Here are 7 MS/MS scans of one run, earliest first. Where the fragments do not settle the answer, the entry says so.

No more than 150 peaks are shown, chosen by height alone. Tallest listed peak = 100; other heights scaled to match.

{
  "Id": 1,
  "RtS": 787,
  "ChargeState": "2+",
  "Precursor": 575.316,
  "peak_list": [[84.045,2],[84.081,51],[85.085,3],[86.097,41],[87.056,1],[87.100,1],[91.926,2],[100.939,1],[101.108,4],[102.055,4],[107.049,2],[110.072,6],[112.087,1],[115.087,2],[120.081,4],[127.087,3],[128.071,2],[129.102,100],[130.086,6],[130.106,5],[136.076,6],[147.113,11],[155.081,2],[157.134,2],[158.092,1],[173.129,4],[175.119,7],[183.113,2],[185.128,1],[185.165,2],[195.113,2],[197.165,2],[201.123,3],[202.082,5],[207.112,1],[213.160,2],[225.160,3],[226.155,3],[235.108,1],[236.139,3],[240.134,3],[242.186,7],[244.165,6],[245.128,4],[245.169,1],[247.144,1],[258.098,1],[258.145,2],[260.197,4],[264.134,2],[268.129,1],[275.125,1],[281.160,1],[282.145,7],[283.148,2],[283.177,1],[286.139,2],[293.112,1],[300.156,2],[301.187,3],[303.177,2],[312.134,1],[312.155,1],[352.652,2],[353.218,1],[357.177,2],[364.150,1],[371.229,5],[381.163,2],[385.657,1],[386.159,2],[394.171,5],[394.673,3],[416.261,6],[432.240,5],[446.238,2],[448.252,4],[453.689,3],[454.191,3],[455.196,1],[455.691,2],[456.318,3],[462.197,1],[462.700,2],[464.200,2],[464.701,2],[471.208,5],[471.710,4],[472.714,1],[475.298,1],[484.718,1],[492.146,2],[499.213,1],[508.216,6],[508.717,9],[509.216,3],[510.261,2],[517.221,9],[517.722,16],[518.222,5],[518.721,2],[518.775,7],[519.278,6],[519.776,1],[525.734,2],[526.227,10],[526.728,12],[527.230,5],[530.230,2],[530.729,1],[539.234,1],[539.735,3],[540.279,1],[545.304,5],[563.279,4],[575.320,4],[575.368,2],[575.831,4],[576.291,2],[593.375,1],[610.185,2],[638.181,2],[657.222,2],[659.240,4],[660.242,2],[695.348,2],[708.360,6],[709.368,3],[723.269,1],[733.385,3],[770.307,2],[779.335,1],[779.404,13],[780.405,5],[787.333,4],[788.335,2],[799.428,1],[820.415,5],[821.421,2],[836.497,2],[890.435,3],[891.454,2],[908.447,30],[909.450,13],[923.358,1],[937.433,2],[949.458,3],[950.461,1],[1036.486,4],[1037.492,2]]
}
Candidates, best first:
1. LKEAYELGAR, 98%
PTMs: none
Calculated mass: 1148.6190 Da
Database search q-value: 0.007
Source protein: NADPH-dependent FMN reductase (Cthe_1522, A3DFM1)
Location: 201-210
Organism: Acetivibrio thermocellus
Fragment ions: y1 +R 175.12, y3 +GA 303.18, y4 +L 416.26, y5 +E 545.30, y7 +AY 779.40, y8 +E 908.45, y9²⁺ +K 518.78, b2 +LK 242.19, b3 +E 371.23, y1-NH3 158.09, y8-H2O 890.44, y9-NH3²⁺ 510.26, b2-NH3 225.16, b3-H2O 353.22, precursor²⁺ 575.32, internal ELG-H2O 282.15, internal ELG 300.16, internal EAY 364.15, immonium E-H2O 84.05, immonium K-NH3 84.08, immonium L/I 86.10, immonium K 101.11, immonium E 102.06, immonium R-NH3 112.09, immonium Y 136.08, immonium K-NH3 13C 85.09, immonium L/I 13C 87.10, internal ELG-H2O 13C 283.15, y9²⁺ 13C 519.28, y9²⁺ 13C2 519.78, y7 13C 780.41, y8 13C 909.45

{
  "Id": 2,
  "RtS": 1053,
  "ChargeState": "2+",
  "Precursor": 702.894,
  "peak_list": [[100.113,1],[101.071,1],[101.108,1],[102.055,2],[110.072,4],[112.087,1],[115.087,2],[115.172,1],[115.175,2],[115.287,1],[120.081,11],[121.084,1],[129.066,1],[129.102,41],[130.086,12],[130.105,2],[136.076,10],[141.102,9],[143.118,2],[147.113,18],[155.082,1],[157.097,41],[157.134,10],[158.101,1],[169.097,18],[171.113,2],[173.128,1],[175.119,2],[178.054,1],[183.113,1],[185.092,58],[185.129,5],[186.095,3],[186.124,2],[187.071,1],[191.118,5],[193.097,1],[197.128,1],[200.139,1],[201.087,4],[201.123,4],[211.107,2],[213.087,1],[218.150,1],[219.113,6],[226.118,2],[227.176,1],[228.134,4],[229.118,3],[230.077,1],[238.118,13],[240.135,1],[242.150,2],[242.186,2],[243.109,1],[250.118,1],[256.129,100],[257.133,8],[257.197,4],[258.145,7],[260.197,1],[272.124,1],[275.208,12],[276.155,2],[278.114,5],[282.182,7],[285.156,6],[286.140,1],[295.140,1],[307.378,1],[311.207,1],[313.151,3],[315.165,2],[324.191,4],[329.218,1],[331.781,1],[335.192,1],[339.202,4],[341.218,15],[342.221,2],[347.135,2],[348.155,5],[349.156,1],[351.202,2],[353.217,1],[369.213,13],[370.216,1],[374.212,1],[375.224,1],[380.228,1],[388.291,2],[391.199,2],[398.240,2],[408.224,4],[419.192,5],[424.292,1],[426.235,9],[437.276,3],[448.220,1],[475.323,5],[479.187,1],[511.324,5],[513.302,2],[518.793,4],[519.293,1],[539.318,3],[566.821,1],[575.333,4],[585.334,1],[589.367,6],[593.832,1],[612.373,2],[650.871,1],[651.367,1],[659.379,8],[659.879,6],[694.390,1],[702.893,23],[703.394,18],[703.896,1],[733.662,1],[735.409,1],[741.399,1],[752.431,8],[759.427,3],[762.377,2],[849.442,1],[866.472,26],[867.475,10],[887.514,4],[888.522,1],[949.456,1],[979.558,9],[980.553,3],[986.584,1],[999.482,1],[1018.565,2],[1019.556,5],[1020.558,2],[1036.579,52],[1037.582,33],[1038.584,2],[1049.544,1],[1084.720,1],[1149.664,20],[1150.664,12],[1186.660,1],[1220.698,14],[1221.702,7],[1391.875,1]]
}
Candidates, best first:
1. FAEAVKDVAVVEK, 75%
Fragment ions: y1 +K 147.11, y2 +E 276.16, y3 +V 375.22, y7 759.43, y8 +K 887.51, y9 +V 986.58, y11 +EA 1186.66, y11²⁺ 593.83, b2 +FA 219.11, b3 +E 348.16, b4 +A 419.19, y1-H2O 129.10, y1-NH3 130.09, y2-H2O 258.15, b6-NH3²⁺ 315.17, a2 191.12, a4 391.20, precursor²⁺ 702.89, immonium K 101.11, immonium E 102.06, immonium F 120.08, immonium F 13C 121.08, y1-H2O 13C 130.11, b3 13C 349.16, precursor²⁺ 13C 703.39, precursor²⁺ 13C2 703.90, y8 13C 888.52

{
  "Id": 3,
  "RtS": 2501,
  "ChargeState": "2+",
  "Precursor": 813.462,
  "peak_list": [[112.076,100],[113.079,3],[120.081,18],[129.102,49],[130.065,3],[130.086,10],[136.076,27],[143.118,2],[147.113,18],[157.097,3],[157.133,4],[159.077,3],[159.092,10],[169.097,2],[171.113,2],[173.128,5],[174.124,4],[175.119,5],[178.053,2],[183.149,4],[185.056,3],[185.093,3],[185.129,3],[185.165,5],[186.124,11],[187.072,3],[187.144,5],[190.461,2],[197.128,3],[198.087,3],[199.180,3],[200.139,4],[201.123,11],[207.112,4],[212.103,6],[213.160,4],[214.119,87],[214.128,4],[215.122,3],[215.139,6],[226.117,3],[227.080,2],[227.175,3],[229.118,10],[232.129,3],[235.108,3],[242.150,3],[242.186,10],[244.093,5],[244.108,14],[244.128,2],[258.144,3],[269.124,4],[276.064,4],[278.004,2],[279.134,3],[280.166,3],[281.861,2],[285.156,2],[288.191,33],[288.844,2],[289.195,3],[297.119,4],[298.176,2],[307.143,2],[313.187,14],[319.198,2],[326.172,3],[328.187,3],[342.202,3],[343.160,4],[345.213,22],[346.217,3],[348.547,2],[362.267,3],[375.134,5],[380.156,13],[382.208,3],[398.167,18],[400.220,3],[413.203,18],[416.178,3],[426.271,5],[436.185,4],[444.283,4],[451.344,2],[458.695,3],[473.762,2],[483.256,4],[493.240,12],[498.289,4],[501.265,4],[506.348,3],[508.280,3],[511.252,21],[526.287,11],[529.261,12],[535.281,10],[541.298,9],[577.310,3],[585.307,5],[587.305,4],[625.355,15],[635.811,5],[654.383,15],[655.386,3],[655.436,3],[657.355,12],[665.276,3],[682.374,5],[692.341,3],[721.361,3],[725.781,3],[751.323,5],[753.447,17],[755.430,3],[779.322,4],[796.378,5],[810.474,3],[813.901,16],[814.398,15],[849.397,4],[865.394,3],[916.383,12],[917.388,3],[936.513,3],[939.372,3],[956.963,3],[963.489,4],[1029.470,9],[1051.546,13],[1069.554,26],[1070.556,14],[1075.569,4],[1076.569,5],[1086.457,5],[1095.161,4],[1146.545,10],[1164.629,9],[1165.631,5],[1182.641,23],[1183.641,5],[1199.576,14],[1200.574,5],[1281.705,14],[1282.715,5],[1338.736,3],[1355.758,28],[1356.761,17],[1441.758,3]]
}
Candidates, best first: unidentified
Part of the spectrum fits: WGLAGLLHDIDC(cam)EK/2 at m/z 813.90, with y1 147.11, b2 244.11, y3 436.19, y6 779.32, y7 916.38, y8 1029.47, y10 1199.58

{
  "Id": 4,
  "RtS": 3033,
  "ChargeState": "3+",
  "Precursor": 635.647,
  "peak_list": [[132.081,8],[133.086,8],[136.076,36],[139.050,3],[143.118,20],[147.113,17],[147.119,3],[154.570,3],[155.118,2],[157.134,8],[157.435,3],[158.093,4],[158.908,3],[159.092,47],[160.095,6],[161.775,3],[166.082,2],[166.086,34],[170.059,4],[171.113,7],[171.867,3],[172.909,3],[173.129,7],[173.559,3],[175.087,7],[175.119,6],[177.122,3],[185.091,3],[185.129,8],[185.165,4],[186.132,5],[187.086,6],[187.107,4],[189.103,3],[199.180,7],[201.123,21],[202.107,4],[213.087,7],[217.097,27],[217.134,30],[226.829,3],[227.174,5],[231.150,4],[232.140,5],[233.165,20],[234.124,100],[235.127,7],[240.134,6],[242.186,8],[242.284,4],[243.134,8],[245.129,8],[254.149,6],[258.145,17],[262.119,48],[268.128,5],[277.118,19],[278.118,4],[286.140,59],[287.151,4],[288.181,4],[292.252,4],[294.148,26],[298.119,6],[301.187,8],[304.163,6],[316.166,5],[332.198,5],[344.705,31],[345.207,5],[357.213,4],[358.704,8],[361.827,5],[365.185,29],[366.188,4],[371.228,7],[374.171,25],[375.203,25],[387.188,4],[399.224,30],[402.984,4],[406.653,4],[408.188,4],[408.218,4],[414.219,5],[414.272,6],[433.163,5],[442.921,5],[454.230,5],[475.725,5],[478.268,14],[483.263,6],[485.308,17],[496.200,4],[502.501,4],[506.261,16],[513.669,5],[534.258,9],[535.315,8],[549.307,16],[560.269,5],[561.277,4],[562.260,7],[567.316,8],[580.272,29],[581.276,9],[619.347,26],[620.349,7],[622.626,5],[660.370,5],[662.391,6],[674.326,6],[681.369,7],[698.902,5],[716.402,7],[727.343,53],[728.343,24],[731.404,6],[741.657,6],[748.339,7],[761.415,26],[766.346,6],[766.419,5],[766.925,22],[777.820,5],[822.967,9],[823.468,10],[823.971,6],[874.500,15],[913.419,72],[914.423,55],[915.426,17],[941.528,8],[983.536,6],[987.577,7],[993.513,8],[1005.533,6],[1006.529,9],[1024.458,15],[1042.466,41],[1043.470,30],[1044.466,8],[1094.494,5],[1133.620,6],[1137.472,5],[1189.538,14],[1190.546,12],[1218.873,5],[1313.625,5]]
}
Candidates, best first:
1. IKETFPFEWFREEF, 99%
PTMs: none
Calculated mass: 1903.9145 Da
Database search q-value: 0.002
Fragment ions: y1 +F 166.09, y4 +REE 580.27, y5 +F 727.34, y6 +W 913.42, y7 +E 1042.47, y8 +F 1189.54, b2 +IK 242.19, b3 +E 371.23, b5 +TF 619.35, b6 +P 716.40, b6²⁺ 358.70, y2-H2O 277.12, y4-H2O 562.26, y7-H2O 1024.46, internal PFE 374.17, internal KETF 506.26, immonium W 159.09, immonium W 13C 160.10, y4 13C 581.28, b5 13C 620.35, y5 13C 728.34, y6 13C 914.42, y6 13C2 915.43, y7 13C 1043.47, y7 13C2 1044.47, y8 13C 1190.55
Probably co-isolated: NFIAVDIKDEVLALAM(ox)K/3 at m/z 636.02, with y1 147.11, b2 262.12, y2 294.15, y3 365.19, b3 375.20, y4 478.27, y5 549.31, y6 662.39, y9 1005.53, y10 1133.62

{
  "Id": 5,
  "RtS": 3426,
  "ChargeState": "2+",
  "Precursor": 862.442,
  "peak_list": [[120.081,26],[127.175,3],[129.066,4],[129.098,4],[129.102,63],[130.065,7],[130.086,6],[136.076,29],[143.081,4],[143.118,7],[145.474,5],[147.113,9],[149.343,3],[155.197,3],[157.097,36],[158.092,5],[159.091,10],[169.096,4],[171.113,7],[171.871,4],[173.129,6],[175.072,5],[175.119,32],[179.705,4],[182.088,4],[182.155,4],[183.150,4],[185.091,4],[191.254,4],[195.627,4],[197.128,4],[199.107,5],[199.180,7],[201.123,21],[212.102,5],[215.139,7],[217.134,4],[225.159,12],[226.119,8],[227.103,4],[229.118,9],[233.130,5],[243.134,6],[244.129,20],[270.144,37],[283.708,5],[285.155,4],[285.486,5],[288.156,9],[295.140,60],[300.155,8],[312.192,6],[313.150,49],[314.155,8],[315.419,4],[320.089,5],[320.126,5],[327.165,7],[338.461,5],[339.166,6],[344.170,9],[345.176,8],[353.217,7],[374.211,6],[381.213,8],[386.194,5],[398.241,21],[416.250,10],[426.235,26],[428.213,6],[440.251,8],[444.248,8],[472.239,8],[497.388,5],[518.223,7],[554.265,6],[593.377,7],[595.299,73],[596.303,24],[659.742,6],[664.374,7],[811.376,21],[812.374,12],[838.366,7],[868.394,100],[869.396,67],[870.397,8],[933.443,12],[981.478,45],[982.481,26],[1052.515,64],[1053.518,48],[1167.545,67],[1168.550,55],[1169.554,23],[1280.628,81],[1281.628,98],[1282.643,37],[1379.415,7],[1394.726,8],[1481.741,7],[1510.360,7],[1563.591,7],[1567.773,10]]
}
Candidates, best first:
1. GVSSIIDALGTDSFWR, 99%
PTMs: none
Calculated mass: 1722.8577 Da
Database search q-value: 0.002
Source protein: Peptidyl-tRNA hydrolase (pth, B5Y8L1)
Location: 111-126
Organism: Coprothermobacter proteolyticus
Fragment ions: y1 +R 175.12, y4 +SFW 595.30, y6 +TD 811.38, y7 +G 868.39, y8 +L 981.48, y9 +A 1052.52, y10 +D 1167.55, y11 +I 1280.63, y14 +SSI 1567.77, b2 +GV 157.10, b3 +S 244.13, b5 +SI 444.25, y1-NH3 158.09, y2-NH3 344.17, b3-H2O 226.12, b4-H2O 313.15, b5-H2O 426.24, a2 129.10, a5 416.25, internal LG-CO 143.12, internal LG 171.11, internal SI-CO 173.13, internal SS 175.07, internal SI 201.12, internal ID 229.12, internal SSI-H2O 270.14, internal SSI 288.16, internal IDA 300.16, immonium F 120.08, immonium W 159.09, b4-H2O 13C 314.16, y4 13C 596.30, y6 13C 812.37, y7 13C 869.40, y7 13C2 870.40, y8 13C 982.48, y9 13C 1053.52, y10 13C 1168.55, y10 13C2 1169.55, y11 13C 1281.63, y11 13C2 1282.64

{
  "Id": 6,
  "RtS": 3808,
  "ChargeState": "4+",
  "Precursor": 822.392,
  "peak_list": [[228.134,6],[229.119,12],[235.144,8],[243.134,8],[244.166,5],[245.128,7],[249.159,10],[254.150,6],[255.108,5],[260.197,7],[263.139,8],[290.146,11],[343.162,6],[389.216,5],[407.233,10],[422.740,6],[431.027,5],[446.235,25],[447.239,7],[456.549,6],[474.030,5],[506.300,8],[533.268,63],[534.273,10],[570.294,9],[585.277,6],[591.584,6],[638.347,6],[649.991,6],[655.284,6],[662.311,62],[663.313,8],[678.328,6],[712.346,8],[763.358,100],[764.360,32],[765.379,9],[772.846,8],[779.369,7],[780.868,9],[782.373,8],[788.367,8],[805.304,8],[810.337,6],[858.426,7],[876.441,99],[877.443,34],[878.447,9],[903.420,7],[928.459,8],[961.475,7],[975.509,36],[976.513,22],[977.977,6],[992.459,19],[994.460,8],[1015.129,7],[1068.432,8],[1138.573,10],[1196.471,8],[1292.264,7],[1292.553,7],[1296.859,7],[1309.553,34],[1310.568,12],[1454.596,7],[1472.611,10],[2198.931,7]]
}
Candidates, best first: not identified

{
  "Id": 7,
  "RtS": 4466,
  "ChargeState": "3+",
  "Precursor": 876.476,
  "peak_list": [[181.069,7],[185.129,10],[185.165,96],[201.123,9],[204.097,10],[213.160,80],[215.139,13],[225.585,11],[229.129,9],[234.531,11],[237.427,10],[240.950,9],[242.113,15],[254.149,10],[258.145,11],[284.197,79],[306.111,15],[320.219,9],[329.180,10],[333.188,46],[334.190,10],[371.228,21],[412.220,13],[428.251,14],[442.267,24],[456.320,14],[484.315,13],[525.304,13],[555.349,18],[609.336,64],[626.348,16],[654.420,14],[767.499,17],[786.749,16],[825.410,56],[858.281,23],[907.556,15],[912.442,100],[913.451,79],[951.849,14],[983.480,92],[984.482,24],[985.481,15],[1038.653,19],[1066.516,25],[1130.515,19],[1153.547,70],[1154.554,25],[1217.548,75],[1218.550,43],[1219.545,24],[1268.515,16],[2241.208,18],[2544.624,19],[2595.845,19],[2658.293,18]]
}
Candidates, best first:
1. LVALSGLITGISATLSM(ox)ASSEYLSAR, 99%
PTMs: oxidation on M17
Calculated mass: 2626.3888 Da
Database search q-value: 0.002
Source protein: Predicted Fe2+/Mn2+ transporter, VIT1/CCC1 family (SAMN05660923_00710, A0A1H2TH27)
Location: 170-195
Organism: Tepidimicrobium xylanilyticum
Fragment ions: y3 +SAR 333.19, y5 +YL 609.34, y7 +SE 825.41, y8 +S 912.44, y9 +A 983.48, y10 +M(ox) 1130.52, y11 +S 1217.55, b2 +LV 213.16, b3 +A 284.20, b5 +LS 484.32, b7 +GL 654.42, b8 +I 767.50, b11 +TGI 1038.65, y2-NH3 229.13, y10-CH4SO 1066.52, y11-CH4SO 1153.55, b10-H2O 907.56, a2 185.17, a5 456.32, internal AL 185.13, internal LS 201.12, internal IT 215.14, internal LSG 258.15, internal SM(ox)A 306.11, internal ALSG 329.18, internal VALS 371.23, y3 13C 334.19, y8 13C 913.45, y9 13C 984.48, y9 13C2 985.48, y11-CH4SO 13C 1154.55, y11 13C 1218.55, y11 13C2 1219.55

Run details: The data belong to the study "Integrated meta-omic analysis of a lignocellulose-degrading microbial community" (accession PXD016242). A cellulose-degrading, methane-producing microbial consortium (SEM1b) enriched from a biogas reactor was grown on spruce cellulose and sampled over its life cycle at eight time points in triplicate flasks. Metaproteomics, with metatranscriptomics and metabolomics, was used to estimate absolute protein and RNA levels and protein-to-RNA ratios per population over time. Cells separated from substrate by centrifugation, bead-beating lysis, SDS-PAGE with each lane cut into 16 slices, in-gel trypsin digestion, C18 desalting; nanoLC-MS/MS on Q Exactive, 90 min gradient, data-dependent top-10, label-free quantification. Recorded for this sample: organism: SEM1b microbial consortium (Ruminiclostridium thermocellum, Coprothermobacter proteolyticus, Methanothermobacter thermautotrophicus and others); material: cells from culture; medium: spruce cellulose medium; time: 13 h. Digested with trypsin. Fragmentation was carried out by HCD, with Q Exactive as the instrument.